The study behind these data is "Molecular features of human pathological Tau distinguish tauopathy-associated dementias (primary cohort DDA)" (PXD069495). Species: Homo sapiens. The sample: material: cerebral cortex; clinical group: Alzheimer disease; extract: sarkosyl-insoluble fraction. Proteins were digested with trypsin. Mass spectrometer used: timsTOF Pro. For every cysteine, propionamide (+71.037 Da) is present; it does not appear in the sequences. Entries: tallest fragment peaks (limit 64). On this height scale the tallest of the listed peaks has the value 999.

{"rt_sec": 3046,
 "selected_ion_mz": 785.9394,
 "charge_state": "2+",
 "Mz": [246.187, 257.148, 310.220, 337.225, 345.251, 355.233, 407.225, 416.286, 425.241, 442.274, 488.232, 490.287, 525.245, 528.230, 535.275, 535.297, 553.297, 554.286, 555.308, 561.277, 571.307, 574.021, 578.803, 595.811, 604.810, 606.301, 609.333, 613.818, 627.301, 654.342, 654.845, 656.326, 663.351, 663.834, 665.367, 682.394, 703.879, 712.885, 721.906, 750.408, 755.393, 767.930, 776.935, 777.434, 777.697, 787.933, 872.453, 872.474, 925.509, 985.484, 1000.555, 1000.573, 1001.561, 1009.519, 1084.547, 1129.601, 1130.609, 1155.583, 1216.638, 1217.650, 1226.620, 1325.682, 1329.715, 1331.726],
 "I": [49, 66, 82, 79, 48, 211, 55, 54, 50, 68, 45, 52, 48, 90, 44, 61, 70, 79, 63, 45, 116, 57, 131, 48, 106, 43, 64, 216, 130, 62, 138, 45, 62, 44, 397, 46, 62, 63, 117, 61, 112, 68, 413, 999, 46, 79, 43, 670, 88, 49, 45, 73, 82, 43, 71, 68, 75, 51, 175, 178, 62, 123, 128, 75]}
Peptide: QLISEKPETEAVVK (confidence 99%)
Molecular formula: C69H119N17O24
Mass error: +1.8 ppm
Bond coverage: 11 of 13
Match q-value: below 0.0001
Protein match: Spectrin beta chain, non-erythrocytic 1 (SPTBN1, Q01082)
Protein's organism: Homo sapiens
Stretches of unproven order: P7-E8, T9-E10
Marked peaks:
b3-H2O 337.225
y3 345.251
b3 355.233
y4 416.286
b4-NH3 425.241
b4 442.274
PETEA internal 528.230
b5-H2O 553.297
b5-NH3 554.286
b5 571.307
b11-H2O^2 604.810
b11^2 613.818
PETEAV internal 627.301
b12-H2O^2 654.342
b12-NH3^2 654.845
b12^2 663.351
y12^2 665.367
b13-H2O^2 703.879
b13^2 712.885
y13^2 721.906
precursor-H2O^2 776.935
precursor-NH3^2 777.434
y8 872.474
b8 925.509
y9 1000.573
b9-NH3 1009.519
y10 1129.601
y10 isotope 1130.609
b10 1155.583
y11 1216.638
y11 isotope 1217.650
b11 1226.620
b12 1325.682
y12 1329.715